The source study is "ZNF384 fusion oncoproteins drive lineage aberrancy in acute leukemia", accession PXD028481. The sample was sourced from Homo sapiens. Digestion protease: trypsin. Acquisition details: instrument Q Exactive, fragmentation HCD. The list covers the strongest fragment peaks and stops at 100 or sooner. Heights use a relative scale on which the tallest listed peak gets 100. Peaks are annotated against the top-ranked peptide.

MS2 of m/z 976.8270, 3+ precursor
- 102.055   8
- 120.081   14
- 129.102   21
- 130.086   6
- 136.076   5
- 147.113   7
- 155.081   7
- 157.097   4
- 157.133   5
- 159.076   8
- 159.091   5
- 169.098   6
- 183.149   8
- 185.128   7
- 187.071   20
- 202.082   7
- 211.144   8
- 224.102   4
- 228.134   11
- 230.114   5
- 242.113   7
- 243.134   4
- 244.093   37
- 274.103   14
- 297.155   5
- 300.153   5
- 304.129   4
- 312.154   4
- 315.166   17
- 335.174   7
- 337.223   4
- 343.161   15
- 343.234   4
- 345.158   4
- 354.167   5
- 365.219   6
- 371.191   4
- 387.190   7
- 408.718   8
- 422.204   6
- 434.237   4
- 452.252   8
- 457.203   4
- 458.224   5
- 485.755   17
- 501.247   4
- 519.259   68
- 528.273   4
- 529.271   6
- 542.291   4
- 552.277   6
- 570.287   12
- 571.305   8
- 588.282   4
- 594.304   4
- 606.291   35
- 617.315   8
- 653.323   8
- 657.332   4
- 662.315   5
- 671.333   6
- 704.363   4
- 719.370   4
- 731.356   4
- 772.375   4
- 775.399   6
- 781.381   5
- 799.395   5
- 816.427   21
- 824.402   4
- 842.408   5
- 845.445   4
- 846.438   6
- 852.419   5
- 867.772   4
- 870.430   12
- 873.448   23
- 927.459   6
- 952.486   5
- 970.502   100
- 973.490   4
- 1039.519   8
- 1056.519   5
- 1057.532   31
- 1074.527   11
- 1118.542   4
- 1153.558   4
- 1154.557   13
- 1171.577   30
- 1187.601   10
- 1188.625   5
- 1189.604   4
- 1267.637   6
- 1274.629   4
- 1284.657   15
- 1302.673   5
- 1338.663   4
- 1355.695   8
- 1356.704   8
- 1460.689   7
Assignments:
147.113,y1 +K
335.174,y3 +GM
422.204,y4 +S
519.259,y5 +P
606.291,y6 +S
719.370,y7 +L
816.427,y8 +P
408.718,y8(2+)
873.448,y9 +G
970.502,y10 +P
485.755,y10(2+)
1057.532,y11 +S
529.271,y11(2+)
1171.577,y12 +N
1284.657,y13 +L
1355.695,y14 +A
187.071,b2 +DA
244.093,b3 +G
343.161,b4 +V
457.203,b6 +GG
570.287,b7 +L
671.333,b8 +T
799.395,b9 +Q
870.430,b10 +A
927.459,b11 +G
1074.527,b12 +F
1187.601,b13 +L
1274.629,b14 +S
1460.689,b16 +GE
129.102,y1-H2O
130.086,y1-NH3
501.247,y5-H2O
588.282,y6-H2O
952.486,y10-H2O
1039.519,y11-H2O
1153.558,y12-H2O
1154.557,y12-NH3
1267.637,y13-NH3
1338.663,y14-NH3
552.277,b7-H2O
653.323,b8-H2O
781.381,b9-H2O
852.419,b10-H2O
1056.519,b12-H2O
159.076,a2
315.166,a4
542.291,a7
155.081,internal PG
157.097,internal GV
157.133,internal LA-CO
183.149,internal PL-CO
185.128,internal LA
202.082,internal NS
211.144,internal PL
224.102,internal SPG-H2O
228.134,internal LN
230.114,internal TQ
242.113,internal SPG
243.134,internal EL
274.103,internal SGE
300.153,internal GEL
365.219,internal PGPL
371.191,internal GELA
387.190,internal LSGE
452.252,internal PGPLS
102.055,Imm-E
120.081,Imm-F
1356.704,y14 isotope
Interpretation: DAGVGGLTQAGFLSGELALNSPGPLSPSGMK, 99%
Calculated monoisotopic mass: 2927.4699 Da
Precursor error: -3.7 ppm
Explained intensity: 85%
Backbone bonds with an ion: 26 of 30
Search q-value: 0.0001
Source protein: Transcription factor E2-alpha (TCF3, P15923)
Residues: 114-144
Taxon: Homo sapiens
Observed mass: 2927.459 Da
Order not shown by the fragments: D1-A2, G15-E16, G29-M30